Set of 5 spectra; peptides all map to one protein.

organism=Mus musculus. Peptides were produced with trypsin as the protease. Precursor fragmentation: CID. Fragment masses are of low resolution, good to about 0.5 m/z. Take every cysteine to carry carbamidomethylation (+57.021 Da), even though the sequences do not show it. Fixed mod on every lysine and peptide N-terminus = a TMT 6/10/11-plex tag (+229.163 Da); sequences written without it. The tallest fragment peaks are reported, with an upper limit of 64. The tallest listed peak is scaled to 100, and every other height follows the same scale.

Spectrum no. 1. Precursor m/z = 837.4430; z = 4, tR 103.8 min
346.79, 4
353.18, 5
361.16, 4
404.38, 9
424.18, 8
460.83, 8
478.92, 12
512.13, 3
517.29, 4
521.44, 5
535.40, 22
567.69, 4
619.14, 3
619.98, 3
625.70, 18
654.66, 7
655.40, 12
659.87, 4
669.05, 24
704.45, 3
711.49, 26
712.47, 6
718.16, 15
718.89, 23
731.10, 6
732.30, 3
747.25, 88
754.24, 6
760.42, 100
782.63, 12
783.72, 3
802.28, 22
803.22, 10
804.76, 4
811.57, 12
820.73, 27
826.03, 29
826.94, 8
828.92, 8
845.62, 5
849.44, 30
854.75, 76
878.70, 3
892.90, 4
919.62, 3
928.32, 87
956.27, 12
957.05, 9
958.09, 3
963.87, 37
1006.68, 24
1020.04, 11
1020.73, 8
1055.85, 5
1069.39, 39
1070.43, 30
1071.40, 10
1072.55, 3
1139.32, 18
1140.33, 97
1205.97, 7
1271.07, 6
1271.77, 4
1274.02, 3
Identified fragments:
346.79  y3^2 +CRK
404.38  y4^2 +D
460.83  y5^2 +L
517.29  y6^2 +L
567.69  y7^2 +T
669.05  y9^2 +SD
782.63  y11^2 +QV
826.03  y12^2 +S
854.75  y13^2 +G
928.32  y14^2 +F
1020.04  y16^2 +LA
1139.32  y19^2 +PAA
760.42  y19^3
361.16  b1 +M
731.10  b5
802.28  b6 +A
956.27  b8 +PG
1069.39  b9 +I
535.40  b9^2
711.49  b13^2
747.25  b14^2 +A
820.73  b15^2 +F
811.57  b15-18^2
849.44  b16^2 or y22^3
963.87  y15^2 or y26^3
803.22  b6 13C
1070.43  b9 13C
Putative peptide: MPGTDAPGIPAALAFGSQVSDTLLDCRK
Chance of being right: 99%
Other candidates: none found

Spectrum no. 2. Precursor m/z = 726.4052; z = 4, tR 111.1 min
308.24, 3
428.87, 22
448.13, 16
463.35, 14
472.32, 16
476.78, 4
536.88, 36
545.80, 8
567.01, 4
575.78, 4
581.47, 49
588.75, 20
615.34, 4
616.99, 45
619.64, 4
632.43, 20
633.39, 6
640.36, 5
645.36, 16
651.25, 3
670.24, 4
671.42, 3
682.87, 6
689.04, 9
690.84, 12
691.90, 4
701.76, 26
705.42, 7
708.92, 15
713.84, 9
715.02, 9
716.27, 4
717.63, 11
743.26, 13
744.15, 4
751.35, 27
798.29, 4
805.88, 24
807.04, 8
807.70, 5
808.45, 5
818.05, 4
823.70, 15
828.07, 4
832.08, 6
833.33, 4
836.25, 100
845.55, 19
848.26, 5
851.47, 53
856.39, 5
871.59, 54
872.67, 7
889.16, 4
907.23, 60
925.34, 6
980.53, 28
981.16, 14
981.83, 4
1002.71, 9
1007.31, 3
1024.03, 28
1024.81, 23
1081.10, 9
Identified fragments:
807.70  y14^2
836.25  y15^2 +G
871.59  y16^2 +A
907.23  y17^2 +A
980.53  y18^2 +F
615.34  b5
743.26  b6 +Q
856.39  b7 +L
616.99  b11^2
581.47  y16^3 or b10^2
701.76  b13^2 or y12^2
751.35  b14^2 or y13^2
1024.03  y19^2 or b19-18^2
744.15  b6 13C
Putative peptide: GAAGEQLSFAAGLVYSLSLLQATLHR
Chance of being right: 99%
Other candidates: none found

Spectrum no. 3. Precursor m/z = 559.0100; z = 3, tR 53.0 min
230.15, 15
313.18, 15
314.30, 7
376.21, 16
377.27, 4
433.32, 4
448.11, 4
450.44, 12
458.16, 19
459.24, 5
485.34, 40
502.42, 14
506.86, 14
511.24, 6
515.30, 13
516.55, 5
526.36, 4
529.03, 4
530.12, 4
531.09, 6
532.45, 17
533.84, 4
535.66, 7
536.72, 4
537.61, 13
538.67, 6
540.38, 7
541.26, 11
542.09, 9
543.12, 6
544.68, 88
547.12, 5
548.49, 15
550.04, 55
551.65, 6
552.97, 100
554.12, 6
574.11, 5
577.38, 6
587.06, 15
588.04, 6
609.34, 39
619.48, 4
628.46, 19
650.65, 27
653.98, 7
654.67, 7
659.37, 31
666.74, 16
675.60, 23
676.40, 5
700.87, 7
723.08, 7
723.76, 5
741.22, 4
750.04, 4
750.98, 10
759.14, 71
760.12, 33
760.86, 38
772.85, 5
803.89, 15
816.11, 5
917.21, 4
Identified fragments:
376.21  y1 +K
532.45  y2 +R
544.68  y7^2
609.34  y8^2 +E
666.74  y9^2 +D
458.16  b2 +LD
587.06  b3 +E
650.65  b9^2
515.30  y2-17
450.44  b6-18^2
506.86  b7-18^2
552.97  p-18^3
377.27  y1 13C
588.04  b3 13C
Putative peptide: LDETQTLLRK
Chance of being right: 99%
Other candidates: none found

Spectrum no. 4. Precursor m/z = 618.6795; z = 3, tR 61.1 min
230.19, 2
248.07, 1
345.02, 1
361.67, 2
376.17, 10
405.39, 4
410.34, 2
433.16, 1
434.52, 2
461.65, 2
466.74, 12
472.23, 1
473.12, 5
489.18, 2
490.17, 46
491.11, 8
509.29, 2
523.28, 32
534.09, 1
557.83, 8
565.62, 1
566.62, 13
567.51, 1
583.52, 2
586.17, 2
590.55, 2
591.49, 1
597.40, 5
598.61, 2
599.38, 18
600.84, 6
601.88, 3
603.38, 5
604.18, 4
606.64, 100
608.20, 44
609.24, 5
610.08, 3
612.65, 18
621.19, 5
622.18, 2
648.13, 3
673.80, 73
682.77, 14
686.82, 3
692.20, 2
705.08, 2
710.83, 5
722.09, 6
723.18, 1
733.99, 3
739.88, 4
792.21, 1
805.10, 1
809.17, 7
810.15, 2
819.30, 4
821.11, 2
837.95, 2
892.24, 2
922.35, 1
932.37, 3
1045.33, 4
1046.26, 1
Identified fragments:
376.17  y1 +K
490.17  y2 +N
621.19  y3 +M
809.17  y5 +ST
922.35  y6 +I
819.30  b5
932.37  b6 +L
466.74  b6^2
1045.33  b7 +I
523.28  b7^2
566.62  b8^2 +S
682.77  b10^2 +TM
473.12  y2-17
557.83  b8-18^2
608.20  b9-18^2
673.80  b10-18^2
612.65  p-18^3
491.11  y2 13C
622.18  y3 13C
810.15  y5 13C
1046.26  b7 13C
Putative peptide: QSCTILISTMNK
Chance of being right: 99%
Other candidates: none found

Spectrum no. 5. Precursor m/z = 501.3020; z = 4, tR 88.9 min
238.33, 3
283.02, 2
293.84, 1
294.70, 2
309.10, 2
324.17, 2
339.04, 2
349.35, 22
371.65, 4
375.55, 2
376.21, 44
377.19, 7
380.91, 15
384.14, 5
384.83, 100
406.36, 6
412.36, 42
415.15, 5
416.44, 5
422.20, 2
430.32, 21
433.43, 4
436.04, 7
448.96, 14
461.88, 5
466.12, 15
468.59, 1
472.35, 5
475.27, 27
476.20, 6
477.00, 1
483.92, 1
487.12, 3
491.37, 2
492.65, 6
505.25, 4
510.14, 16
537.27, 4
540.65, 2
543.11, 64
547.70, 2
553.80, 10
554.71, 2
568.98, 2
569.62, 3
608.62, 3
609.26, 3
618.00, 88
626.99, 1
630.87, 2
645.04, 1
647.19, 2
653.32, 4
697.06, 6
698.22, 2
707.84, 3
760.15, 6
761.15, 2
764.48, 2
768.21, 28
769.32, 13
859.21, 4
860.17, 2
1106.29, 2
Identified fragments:
376.21  y1 +K
475.27  y2 +V
371.65  y5^2 +PGL
448.96  y7^2 +PG
505.25  y8^2 +L
618.00  y11^2 +PGA
653.32  y12^2 +A
415.15  b3 +GGA
349.35  b6^2 +PGQ
768.21  b7 +A
384.83  b7^2
553.80  b11^2
707.84  b15^2
764.48  b16^2 +L
377.19  y1 13C
476.20  y2 13C
769.32  b7 13C
Putative peptide: GGAPGQAPGALPGPGLVK
Chance of being right: 99%
Other candidates: none found

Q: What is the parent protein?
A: Dynactin subunit 1 (Dctn1, O08788).

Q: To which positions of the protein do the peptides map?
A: GAAGEQLSFAAGLVYSLSLLQATLHR (644-669), MPGTDAPGIPAALAFGSQVSDTLLDCRK (805-832), QSCTILISTMNK (891-902), LDETQTLLRK (998-1007), GGAPGQAPGALPGPGLVK (1071-1088).

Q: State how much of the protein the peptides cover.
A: Sequence coverage: 94/1281 residues, 7%.